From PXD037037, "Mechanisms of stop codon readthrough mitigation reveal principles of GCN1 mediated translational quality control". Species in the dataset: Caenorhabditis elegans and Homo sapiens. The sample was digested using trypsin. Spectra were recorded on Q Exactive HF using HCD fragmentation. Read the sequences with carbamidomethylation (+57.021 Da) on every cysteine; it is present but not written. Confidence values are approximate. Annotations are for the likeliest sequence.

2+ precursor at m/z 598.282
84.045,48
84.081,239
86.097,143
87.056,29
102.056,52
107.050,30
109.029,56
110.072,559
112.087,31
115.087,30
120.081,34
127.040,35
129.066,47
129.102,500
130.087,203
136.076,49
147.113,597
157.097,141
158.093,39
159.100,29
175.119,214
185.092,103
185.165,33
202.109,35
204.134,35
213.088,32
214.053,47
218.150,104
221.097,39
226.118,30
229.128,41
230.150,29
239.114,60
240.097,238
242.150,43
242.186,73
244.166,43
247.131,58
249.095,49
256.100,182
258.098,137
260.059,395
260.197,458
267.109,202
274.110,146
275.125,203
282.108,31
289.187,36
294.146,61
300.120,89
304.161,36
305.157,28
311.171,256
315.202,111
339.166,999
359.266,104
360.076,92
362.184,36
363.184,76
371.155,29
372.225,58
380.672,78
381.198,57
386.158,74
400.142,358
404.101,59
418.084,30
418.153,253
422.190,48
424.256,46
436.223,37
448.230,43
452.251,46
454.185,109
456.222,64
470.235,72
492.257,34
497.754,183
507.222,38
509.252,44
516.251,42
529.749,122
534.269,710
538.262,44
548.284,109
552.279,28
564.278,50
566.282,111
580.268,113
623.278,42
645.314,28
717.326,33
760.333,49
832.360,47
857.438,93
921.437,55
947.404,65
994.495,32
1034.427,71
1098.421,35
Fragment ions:
mz,ion
147.113,y1
218.150,y2
289.187,y3
436.223,y4
921.437,y8
529.749,y9(2+)
275.125,b2
645.314,b5
760.333,b6
380.672,b6(2+)
454.185,b7(2+)
129.102,y1-18
130.087,y1-17
372.225,y4-64
857.438,y8-64
994.495,y9-64
497.754,y9-64(2+)
386.158,b3-18
247.131,a2
566.282,parent-64(2+)
84.045,Imm-E-18
84.081,Imm-K-17
86.097,Imm-L/I
102.056,Imm-E
110.072,Imm-H
Ranking:
1) HHEQLDM[Oxidation]AAK | 99%
Modifications: oxidation on M7 | Monoisotopic mass: 1194.5452 Da | Intensity explained: 33% | Bond coverage: 7 of 9